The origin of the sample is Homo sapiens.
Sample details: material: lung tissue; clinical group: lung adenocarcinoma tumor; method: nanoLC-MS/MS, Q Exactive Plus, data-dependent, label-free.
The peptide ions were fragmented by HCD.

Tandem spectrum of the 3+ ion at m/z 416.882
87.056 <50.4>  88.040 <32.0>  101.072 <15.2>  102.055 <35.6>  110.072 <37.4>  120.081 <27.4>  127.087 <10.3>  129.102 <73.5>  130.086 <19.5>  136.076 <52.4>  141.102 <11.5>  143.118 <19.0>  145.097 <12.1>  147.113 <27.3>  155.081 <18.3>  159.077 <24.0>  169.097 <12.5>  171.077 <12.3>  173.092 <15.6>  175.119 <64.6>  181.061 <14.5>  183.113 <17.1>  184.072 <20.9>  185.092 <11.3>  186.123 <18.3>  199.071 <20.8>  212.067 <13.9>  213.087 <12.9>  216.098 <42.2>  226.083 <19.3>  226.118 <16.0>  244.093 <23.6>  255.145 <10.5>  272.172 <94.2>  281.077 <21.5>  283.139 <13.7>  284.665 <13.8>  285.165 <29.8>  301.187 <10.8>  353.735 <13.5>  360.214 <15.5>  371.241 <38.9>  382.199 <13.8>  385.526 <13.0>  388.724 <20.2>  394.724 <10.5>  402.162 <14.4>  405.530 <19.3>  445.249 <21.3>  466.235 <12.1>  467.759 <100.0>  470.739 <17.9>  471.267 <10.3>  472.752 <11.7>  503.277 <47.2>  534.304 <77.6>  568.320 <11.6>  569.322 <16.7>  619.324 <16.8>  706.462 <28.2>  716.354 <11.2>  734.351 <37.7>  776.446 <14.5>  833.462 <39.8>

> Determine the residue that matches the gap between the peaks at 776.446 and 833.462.
A gap of 57.016 fits glycine (G), residue mass 57.021.

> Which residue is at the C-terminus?
R, arginine.

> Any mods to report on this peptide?
None.

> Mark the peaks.
87.056 (a1) | 102.055 (E immonium) | 136.076 (Y immonium) | 145.097 (internal-AT-CO) | 155.081 (internal-AT-H2O) | 159.077 (internal-TG) | 173.092 (internal-AT) | 175.119 (y1) | 186.123 (y3++) | 216.098 (a2) | 226.083 (b2-H2O) | 244.093 (b2) | 255.145 (y2-NH3) | 272.172 (y2) | 371.241 (y3) | 388.724 (y6++) | 467.759 (y8++) | 503.277 (y9++) | 534.304 (y4) | 776.446 (y6) | 833.462 (y7)

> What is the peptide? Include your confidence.
NEATGNKYVPR
Chance of being right: 0.99